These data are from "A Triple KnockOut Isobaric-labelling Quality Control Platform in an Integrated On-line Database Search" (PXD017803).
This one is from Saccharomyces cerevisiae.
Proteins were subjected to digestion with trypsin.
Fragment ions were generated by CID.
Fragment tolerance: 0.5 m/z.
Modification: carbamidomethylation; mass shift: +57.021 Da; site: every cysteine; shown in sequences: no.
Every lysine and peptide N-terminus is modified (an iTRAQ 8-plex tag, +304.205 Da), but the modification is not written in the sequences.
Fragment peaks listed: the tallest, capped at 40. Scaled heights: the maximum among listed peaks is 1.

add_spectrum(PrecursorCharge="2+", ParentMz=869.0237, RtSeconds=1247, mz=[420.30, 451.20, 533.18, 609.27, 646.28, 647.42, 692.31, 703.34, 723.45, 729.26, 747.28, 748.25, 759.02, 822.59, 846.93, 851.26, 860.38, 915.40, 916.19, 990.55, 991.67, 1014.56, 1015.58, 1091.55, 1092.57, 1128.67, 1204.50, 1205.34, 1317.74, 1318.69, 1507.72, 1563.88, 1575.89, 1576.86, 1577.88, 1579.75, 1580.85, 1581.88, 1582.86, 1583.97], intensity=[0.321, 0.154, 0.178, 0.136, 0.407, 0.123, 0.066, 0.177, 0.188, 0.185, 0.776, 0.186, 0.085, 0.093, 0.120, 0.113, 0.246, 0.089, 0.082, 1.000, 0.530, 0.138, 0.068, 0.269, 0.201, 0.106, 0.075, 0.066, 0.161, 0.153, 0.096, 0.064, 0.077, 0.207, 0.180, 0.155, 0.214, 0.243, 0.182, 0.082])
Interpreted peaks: y1 451.20, y3 609.27, y4 723.45, y5 822.59, y7 990.55, y8 1091.55, y9 1204.50, y10 1317.74, b1 420.30, b2 533.18, b3 646.28, b4 747.28, b6 915.40, b7 1014.56, b8 1128.67, b4-H2O 729.26, b3 isotope 647.42, b4 isotope 748.25, y7 isotope 991.67, b7 isotope 1015.58, y8 isotope 1092.57, y9 isotope 1205.34, y10 isotope 1318.69
Match: DLLTPAVNGTK
Confidence: 99%
Other candidates: none close
Modifications: only the fixed ones
Elemental formula: C63[13C]14H133N19[15N]2O23
Error: +2.0 ppm
Share of listed intensity explained: 70%
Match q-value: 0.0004
Precursor neutral mass: 1736.033 Da
Residues the ladder does not order: P5-A6, G9-T10